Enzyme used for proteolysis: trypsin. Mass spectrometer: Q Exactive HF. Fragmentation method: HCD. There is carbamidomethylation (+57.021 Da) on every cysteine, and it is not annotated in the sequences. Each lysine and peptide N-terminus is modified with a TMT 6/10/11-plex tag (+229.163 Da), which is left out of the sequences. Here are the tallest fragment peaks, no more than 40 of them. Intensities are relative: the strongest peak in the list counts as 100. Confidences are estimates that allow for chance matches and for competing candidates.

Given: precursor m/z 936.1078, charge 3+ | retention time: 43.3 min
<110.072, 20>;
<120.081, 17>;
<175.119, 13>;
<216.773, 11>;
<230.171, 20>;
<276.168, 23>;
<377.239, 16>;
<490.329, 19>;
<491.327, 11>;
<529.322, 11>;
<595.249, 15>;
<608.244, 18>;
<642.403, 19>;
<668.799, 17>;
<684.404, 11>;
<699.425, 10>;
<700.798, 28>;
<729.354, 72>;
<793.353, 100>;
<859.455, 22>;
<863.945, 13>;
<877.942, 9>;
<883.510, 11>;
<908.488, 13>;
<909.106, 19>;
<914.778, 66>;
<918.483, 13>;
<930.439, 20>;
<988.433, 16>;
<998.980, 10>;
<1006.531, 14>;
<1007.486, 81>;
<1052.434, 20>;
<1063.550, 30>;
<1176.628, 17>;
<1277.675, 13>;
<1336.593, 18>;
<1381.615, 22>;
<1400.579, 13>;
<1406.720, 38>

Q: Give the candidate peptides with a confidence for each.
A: GELLGCFGLTEPNHGSDPGSM(ox)ETR (confidence 99%)

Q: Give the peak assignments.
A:
y1 175.119
y2 276.168
y7 793.353
y10 1052.434
y11^2+ 595.249
y13 1400.579
y13^2+ 700.798
b3 529.322
b4 642.403
b5 699.425
b6 859.455
b7 1006.531
b8 1063.550
b9 1176.628
b10 1277.675
b11 1406.720
b14^2+ 877.942
b17^2+ 1007.486
y7-CH4SO 729.354
y10-CH4SO 988.433
y13-CH4SO 1336.593
y13-CH4SO^2+ 668.799
b17-NH3^2+ 998.980
precursor-CH4SO^3+ 914.778
precursor-NH3^3+ 930.439
internal-PNHGSD 608.244
Imm-H 110.072
Imm-F 120.081
cleaved tag 230.171

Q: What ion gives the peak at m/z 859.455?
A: At m/z 859.455 the ion is b6, which denotes the first 6 residues (GELLGC), charge 1+.